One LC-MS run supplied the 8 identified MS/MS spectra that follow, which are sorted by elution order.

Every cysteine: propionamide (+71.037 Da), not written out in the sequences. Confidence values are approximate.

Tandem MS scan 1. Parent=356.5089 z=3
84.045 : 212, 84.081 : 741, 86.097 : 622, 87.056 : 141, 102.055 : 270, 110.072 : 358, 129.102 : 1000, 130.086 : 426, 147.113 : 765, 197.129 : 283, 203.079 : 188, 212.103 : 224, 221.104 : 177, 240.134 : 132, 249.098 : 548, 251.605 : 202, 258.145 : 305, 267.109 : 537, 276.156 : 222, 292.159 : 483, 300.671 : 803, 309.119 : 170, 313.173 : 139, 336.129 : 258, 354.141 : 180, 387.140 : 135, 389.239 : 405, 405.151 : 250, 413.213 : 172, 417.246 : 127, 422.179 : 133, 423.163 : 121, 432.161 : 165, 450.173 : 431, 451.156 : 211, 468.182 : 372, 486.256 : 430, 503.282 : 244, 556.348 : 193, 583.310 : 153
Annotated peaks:
  147.113 y1
  276.156 y2
  389.239 y3
  503.282 y4
  300.671 y5^2+
  267.109 b2
  354.141 b3
  468.182 b4
  129.102 y1-18
  130.086 y1-17
  258.145 y2-18
  486.256 y4-17
  583.310 y5-17
  292.159 y5-17^2+
  249.098 b2-18
  336.129 b3-18
  450.173 b4-18
  451.156 b4-17
  102.055 a1
  212.103 int NP
  84.045 imm. E-18
  84.081 imm. K-17
  86.097 imm. L/I
  87.056 imm. N
  110.072 imm. H
Proposed peptides:
* EHSNPNLEK, probability 0.99

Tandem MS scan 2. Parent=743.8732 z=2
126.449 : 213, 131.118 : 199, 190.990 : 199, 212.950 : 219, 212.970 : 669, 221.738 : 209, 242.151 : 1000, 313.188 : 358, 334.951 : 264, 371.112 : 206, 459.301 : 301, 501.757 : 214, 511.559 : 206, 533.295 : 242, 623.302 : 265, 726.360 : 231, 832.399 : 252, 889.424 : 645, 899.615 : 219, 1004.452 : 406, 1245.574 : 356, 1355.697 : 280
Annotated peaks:
  533.295 y4
  832.399 y7
  889.424 y8
  1004.452 y9
  1245.574 y12
  623.302 y12^2+
  242.151 b2
  313.188 b3
Proposed peptides:
* LQAAVDGPSDKKEE, probability 0.90

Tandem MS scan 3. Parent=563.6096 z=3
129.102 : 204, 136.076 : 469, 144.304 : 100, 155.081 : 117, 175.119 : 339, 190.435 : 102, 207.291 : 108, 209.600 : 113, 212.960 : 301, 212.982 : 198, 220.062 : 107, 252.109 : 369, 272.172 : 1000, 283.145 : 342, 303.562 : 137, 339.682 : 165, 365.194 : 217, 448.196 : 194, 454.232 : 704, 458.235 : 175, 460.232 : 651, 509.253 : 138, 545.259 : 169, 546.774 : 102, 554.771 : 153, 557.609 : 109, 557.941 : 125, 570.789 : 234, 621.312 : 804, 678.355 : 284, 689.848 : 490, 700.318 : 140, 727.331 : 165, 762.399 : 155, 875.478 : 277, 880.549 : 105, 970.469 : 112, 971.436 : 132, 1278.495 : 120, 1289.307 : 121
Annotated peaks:
  175.119 y1
  272.172 y2
  458.235 y4
  727.331 y7
  970.469 y9
  570.789 y11^2+
  621.312 y12^2+
  689.848 y13^2+
  460.232 y13^3+
  509.253 y14^3+
  448.196 b3
  700.318 b13-18^2+
  283.145 a2
  557.609 precursor-18^3+
  557.941 precursor-17^3+
  155.081 int PG
  136.076 imm. Y
Proposed peptides:
* YFHTAVSRPGDGEPR, probability 0.99

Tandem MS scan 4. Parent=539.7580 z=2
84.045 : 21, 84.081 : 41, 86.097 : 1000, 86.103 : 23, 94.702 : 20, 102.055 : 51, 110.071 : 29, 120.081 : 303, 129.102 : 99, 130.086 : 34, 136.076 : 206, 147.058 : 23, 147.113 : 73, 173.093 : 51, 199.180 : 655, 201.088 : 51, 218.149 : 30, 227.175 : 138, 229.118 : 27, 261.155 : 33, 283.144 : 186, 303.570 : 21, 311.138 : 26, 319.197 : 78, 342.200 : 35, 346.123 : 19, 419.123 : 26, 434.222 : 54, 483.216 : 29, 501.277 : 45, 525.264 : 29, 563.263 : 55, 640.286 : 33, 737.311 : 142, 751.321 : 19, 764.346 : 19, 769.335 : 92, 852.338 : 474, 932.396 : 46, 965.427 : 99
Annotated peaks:
  147.113 y1
  218.149 y2
  319.197 y3
  434.222 y4
  563.263 y5
  737.311 y6
  852.338 y7
  965.427 y8
  483.216 y8^2+
  227.175 b2
  342.200 b3
  932.396 b8
  129.102 y1-18
  130.086 y1-17
  199.180 a2
  173.093 int TA
  229.118 int LD
  346.123 int EDT
  419.123 int DCE
  84.045 imm. E-18
  84.081 imm. K-17
  86.097 imm. L/I
  102.055 imm. E
Proposed peptides:
* LLDCEDTAK, probability 0.99

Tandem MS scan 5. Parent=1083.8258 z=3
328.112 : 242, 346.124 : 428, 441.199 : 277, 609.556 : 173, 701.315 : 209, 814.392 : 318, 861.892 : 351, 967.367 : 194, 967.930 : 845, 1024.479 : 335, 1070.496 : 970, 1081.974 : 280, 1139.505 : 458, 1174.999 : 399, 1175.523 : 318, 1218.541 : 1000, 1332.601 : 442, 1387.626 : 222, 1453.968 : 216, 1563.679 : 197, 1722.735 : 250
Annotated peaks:
  1070.496 y9
  861.892 y16^2+
  967.930 y18^2+
  1024.479 y19^2+
  1081.974 y20^2+
  1139.505 y21^2+
  1174.999 y22^2+
  1218.541 y23^2+
  346.124 b3
  701.315 b6
  814.392 b7
  1332.601 y12-17
  1387.626 y26-17^2+
  328.112 b3-18
  441.199 b4-18
Proposed peptides:
* DETLQNISADDLPDSASQAAHPQDSAFSYR, probability 0.90

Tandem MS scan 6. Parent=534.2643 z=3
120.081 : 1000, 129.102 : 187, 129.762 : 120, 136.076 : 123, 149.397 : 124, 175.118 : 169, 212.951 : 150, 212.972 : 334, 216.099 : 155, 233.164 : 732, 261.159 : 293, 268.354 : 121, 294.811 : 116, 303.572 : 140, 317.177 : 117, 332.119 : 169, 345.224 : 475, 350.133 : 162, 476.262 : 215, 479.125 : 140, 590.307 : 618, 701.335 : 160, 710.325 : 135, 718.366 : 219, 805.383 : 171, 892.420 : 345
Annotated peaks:
  175.118 y1
  345.224 y3
  476.262 y4
  590.307 y5
  718.366 y6
  892.420 y8
  261.159 b2
  701.335 y6-17
  233.164 a2
  216.099 int SQ
  350.133 int FDS
  120.081 imm. F
Proposed peptides:
* FLFDSVSSQNMGLR, probability 0.99

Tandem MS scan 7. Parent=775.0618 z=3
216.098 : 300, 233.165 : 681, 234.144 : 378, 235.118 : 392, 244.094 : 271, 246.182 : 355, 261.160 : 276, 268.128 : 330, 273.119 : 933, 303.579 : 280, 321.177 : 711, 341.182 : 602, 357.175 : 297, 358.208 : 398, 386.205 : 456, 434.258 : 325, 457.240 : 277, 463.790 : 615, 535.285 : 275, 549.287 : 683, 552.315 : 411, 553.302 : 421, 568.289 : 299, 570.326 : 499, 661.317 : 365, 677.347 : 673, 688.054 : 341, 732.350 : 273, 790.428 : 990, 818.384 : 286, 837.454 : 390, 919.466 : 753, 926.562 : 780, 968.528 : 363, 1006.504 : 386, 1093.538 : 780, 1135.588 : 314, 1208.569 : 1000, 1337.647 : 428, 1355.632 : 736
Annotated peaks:
  234.144 y2
  321.177 y3
  434.258 y4
  549.287 y5
  677.347 y6
  790.428 y7
  919.466 y8
  1006.504 y9
  1093.538 y10
  1208.569 y11
  1355.632 y12
  216.098 b2
  273.119 b3
  386.205 b4
  570.326 b6
  968.528 b10
  552.315 b6-18
  553.302 b6-17
  837.454 b9-18
  358.208 a4
  233.165 int IF-28
  244.094 int QD
  261.160 int IF
  357.175 int LQD
  661.317 int PSTIFD
Proposed peptides:
* TNGIIAPSTIFDSSELQDLSSK, probability 0.99

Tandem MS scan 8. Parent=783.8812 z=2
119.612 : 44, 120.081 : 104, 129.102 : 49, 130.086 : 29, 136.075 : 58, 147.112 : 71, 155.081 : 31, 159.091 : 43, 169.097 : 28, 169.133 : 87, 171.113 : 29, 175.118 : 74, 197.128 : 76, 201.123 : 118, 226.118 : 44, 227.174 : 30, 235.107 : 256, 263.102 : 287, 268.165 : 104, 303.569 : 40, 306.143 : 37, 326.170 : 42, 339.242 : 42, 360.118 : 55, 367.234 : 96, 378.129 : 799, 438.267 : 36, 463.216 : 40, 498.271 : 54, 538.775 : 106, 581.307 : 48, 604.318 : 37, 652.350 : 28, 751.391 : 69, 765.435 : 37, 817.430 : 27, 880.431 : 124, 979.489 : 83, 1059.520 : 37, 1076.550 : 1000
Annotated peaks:
  175.118 y1
  604.318 y5
  751.391 y6
  880.431 y7
  979.489 y8
  1076.550 y9
  538.775 y9^2+
  263.102 b2
  378.129 b3
  1059.520 y9-17
  360.118 b3-18
  235.107 a2
  169.133 int PV-28
  197.128 int PV
  326.170 int DIP
  463.216 int VEFS
  120.081 imm. F
  159.091 imm. W
Proposed peptides:
* DFDIPVEFSGVWR, probability 0.99

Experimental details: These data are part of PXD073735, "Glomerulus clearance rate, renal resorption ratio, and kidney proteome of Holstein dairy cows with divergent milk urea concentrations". The sample under study is from Bos taurus. The sample: strain: German Holstein; material: kidney cortex and medulla; medium: total mixed ration, 15% crude protein. Digest: trypsin. The experiment used Q Exactive HF as its mass spectrometer.